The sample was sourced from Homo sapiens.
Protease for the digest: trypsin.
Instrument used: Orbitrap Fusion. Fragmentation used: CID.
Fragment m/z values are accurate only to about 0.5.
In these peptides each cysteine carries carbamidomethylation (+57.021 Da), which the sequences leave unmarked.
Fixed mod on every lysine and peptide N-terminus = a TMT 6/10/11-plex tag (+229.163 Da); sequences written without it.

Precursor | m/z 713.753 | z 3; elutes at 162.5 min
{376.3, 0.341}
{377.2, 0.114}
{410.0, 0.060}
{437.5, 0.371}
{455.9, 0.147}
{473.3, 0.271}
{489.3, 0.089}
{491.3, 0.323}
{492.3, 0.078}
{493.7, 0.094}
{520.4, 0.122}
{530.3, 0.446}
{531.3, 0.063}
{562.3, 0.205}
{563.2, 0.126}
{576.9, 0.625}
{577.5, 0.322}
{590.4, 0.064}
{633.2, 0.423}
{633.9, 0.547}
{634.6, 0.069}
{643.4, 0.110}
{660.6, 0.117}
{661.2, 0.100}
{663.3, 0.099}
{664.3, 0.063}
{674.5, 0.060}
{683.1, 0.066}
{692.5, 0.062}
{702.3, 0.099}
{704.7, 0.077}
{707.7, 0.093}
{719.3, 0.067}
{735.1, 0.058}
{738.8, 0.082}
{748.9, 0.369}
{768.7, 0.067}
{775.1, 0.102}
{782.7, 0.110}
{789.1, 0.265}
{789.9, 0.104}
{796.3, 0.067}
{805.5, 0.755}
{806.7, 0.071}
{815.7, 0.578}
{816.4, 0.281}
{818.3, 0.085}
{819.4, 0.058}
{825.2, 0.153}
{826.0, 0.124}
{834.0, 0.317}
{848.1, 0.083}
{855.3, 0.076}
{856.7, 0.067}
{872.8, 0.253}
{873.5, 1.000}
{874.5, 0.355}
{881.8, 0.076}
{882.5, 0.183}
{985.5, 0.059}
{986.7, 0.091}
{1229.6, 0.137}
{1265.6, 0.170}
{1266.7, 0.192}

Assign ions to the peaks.
376.3  y1+ +K
473.3  y2+ +P
530.3  y3+ +G
643.4  y4+ +L
455.9  y7++ +PGL
520.4  y8++ +E
577.5  y9++ +D
719.3  y12++ +VLA
702.3  b4+
985.5  b7+ +VLA
1229.6  b9+ +DE
692.5  b11++ +PG
748.9  b12++ +L
805.5  b13++ +L
834.0  b14++ +G
873.5  b15-H2O++
707.7  precursor-H2O+++
377.2  y1+ isotope
531.3  y3+ isotope

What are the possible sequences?
ELETVLADEPGLLGPK
Match confidence: 90%

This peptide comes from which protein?
Nck-associated protein 1-like (NCKAP1L, P55160), residues 350 to 365.